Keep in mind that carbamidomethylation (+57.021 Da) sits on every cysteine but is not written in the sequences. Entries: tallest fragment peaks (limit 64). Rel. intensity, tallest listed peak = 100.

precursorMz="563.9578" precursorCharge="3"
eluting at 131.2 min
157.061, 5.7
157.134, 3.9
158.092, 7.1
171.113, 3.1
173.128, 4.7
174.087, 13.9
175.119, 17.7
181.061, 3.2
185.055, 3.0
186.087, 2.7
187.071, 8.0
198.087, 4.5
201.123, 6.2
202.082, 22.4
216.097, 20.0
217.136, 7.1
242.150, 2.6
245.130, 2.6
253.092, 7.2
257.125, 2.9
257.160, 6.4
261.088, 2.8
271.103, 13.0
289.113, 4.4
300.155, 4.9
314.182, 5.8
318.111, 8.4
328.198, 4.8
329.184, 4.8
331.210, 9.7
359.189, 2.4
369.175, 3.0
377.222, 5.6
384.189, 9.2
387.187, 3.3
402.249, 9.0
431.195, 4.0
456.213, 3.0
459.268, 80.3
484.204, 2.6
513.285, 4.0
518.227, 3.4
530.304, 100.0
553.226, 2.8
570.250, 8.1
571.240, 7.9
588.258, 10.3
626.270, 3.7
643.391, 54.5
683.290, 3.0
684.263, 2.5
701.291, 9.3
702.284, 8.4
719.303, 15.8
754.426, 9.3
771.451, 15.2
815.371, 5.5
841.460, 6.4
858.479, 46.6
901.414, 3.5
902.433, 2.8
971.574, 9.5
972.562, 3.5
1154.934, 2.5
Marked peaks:
158.092: y1-NH3
171.113: LG internal
173.128: SL-CO internal
174.087: a2
175.119: y1
185.055: b2-NH3
186.087: GAG internal
187.071: GE internal
198.087: SQ-H2O internal
201.123: SL internal
202.082: b2
216.097: SQ internal
217.136: MI-CO internal
242.150: QL internal
245.130: MI internal
257.125: AGAG internal
257.160: y2-NH3
271.103: b3-H2O
289.113: b3
300.155: LGE internal
314.182: y3-NH3
318.111: GEM internal
329.184: ISQ internal
331.210: y3
384.189: b4-H2O
387.187: SLGE internal
402.249: y4
431.195: LGEM internal
459.268: y5
513.285: y6-NH3
530.304: y6
570.250: b6-H2O
571.240: b6-NH3
588.258: b6
643.391: y7
701.291: b7-H2O
702.284: b7-NH3
719.303: b7
754.426: y8-NH3
771.451: y8
815.371: b8-NH3
841.460: y9-NH3
858.479: y9
901.414: b9-H2O
971.574: y10
Potential peptides: {"NSSLGEMISQLAGAGVR": "99%"}
Chemical formula: C69H120N22O25S; Monoisotopic mass: 1688.8516 Da; Mass error: +0.0 ppm; Matched intensity: 90%; Backbone bonds with an ion: 12 of 16; Organism: Cupriavidus metallidurans; Residues the ladder does not order: N1-S2, L4-E6, G15-V16

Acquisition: The sample was taken from Cupriavidus metallidurans CH34. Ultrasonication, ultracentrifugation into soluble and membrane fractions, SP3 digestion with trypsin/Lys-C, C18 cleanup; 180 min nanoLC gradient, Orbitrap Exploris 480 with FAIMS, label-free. The sample: medium: Tris-buffered mineral salt medium with sodium gluconate. Proteolysis: trypsin. Instrument used: Orbitrap Exploris 480. Fragmentation used: HCD.